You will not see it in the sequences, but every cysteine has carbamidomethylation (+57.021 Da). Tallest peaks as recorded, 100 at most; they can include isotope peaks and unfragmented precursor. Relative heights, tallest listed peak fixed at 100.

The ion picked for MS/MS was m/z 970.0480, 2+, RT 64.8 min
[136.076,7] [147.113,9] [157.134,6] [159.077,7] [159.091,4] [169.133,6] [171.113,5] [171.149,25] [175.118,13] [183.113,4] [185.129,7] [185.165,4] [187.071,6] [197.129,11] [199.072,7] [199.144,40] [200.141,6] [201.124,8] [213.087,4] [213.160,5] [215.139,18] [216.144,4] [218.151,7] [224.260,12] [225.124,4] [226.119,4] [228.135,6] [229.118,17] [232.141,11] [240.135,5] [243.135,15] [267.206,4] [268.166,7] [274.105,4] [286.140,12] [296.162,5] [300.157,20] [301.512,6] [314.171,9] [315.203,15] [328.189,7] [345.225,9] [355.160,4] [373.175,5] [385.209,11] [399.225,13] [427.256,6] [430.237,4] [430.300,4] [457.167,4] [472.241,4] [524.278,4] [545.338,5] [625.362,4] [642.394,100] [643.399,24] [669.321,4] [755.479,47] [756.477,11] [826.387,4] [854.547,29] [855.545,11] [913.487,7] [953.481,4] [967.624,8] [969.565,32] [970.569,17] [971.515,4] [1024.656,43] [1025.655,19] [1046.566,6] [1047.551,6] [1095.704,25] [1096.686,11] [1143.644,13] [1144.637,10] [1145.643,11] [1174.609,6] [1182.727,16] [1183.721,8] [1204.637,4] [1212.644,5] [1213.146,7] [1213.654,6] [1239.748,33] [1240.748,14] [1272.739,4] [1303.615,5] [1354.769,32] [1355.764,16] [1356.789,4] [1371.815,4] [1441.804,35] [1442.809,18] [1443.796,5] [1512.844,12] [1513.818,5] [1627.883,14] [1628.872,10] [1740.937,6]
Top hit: VVIDASN(deam)GSAGLVLPSLLGR (prob. 99%)
Modifications: deamidation on N7
Formula: C85H147N23O28
Calculated monoisotopic mass: 1938.0786 Da
Mass error: +1.5 ppm
Share of listed intensity explained: 63%
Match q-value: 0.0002
Taxon: Streptomyces peucetius
Neutral mass: 1938.081 Da
Stretches of unproven order: S16-L17
Fragment matches: 159.077: internal-AS | 171.113: internal-GL | 171.149: a2 | 175.118: y1 | 183.113: internal-SL-18 | 185.165: internal-VI-28 | 187.071: internal-DA | 199.144: b2 | 201.124: internal-SL | 213.160: internal-VI | 229.118: internal-ID | 232.141: y2 | 274.105: internal-DAS | 300.157: internal-IDA | 328.189: internal-VID | 345.225: y3 | 399.225: internal-VIDA | 427.256: b4 | 545.338: y5 | 625.362: y6-17 | 642.394: y6 | 643.399: y6+i | 755.479: y7 | 756.477: y7+i | 826.387: b9-18 | 854.547: y8 | 855.545: y8+i | 967.624: y9 | 1024.656: y10 | 1025.655: y10+i | 1095.704: y11 | 1182.727: y12 | 1183.721: y12+i | 1239.748: y13 | 1240.748: y13+i | 1354.769: y14 | 1355.764: y14+i | 1441.804: y15 | 1442.809: y15+i | 1512.844: y16 | 1627.883: y17 | 1740.937: y18

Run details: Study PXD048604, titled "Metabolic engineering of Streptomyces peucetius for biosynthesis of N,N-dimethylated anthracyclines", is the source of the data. Derived from Streptomyces peucetius subsp. caesius. Biomass lysed in SDS buffer, chloroform-methanol precipitation, RapiGest, DTT/iodoacetamide, trypsin digestion, StageTip C18 desalting; nanoLC (HSS T3 C18) on Q Exactive HF, positive DDA, MaxQuant LFQ. The enzyme used for digestion was trypsin. Instrument used: Q Exactive HF. Fragmentation used: HCD.